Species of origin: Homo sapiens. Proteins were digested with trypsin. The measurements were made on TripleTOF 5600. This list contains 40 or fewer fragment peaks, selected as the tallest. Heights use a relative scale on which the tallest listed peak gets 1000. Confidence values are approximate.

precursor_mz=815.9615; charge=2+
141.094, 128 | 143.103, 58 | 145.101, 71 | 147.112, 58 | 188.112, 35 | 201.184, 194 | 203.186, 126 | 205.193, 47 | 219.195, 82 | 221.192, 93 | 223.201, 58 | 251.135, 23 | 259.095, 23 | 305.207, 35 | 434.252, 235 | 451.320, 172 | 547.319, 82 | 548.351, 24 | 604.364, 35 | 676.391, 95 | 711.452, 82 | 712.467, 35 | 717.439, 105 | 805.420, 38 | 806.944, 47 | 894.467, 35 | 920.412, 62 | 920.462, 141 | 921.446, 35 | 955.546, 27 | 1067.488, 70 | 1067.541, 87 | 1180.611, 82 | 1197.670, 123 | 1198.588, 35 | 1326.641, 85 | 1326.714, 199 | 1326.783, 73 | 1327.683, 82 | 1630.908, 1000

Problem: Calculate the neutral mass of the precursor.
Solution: Subtract 1.00728 from the m/z and multiply the result by 2: 1629.908 Da.

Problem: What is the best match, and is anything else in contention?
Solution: (itraq8)-ELEEDFIK(itraq8) [very strong]

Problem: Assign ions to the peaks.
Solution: {"b1": 434.252, "y1": 451.320, "b5": 920.462, "y7": 1197.670, "b3": 676.391, "b6": 1067.541, "b7": 1180.611, "prec-H2O^2": 806.944, "b4": 805.420, "y5": 955.546}

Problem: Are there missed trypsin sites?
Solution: None were missed.